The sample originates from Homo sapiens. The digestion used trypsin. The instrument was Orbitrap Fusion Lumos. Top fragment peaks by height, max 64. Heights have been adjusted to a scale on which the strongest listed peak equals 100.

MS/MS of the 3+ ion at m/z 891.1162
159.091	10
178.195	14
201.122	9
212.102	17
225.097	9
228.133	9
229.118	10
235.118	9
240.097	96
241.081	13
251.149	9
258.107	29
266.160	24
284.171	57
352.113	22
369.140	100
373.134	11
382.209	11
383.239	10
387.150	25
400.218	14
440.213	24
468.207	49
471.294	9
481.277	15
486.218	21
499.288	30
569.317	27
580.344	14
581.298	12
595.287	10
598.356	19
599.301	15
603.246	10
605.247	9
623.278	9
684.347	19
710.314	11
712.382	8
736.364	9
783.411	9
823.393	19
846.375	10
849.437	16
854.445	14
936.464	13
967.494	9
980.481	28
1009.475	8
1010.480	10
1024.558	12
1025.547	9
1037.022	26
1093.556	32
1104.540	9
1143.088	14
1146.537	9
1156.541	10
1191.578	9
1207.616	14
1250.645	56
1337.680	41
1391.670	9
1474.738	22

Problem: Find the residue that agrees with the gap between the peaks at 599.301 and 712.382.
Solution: A difference of 113.081 is observed; it matches leucine or isoleucine (L/I), residue mass 113.084.

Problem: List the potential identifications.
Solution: EQEVLIDEQLHSPEGLAVDWVHK - almost certain

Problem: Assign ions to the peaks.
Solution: 284.171 -> y2 | 383.239 -> y3 | 569.317 -> y4 | 684.347 -> y5 | 783.411 -> y6 | 854.445 -> y7 | 1024.558 -> y9 | 1250.645 -> y11 | 1337.680 -> y12 | 1474.738 -> y13 | 980.481 -> y17²⁺ | 1037.022 -> y18²⁺ | 1093.556 -> y19²⁺ | 1143.088 -> y20²⁺ | 1207.616 -> y21²⁺ | 258.107 -> b2 | 387.150 -> b3 | 486.218 -> b4 | 599.301 -> b5 | 712.382 -> b6 | 266.160 -> y2-H2O | 849.437 -> y15-H2O²⁺ | 240.097 -> b2-H2O | 241.081 -> b2-NH3 | 369.140 -> b3-H2O | 468.207 -> b4-H2O | 201.122 -> internal EV-CO | 225.097 -> internal HS | 229.118 -> internal EV | 251.149 -> internal LH | 373.134 -> internal DEQ | 159.091 -> imm. W

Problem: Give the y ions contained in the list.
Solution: y2, y3, y4, y5, y6, y7, y9, y11, y12, y13, y17, y18, y19, y20 and y21.

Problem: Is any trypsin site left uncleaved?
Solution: No.

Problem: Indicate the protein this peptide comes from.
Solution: Low-density lipoprotein receptor-related protein 8 (LRP8, Q14114), residues 487 to 509.

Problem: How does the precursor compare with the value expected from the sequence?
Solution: The calculated m/z is 891.1169, so the error is -0.8 ppm.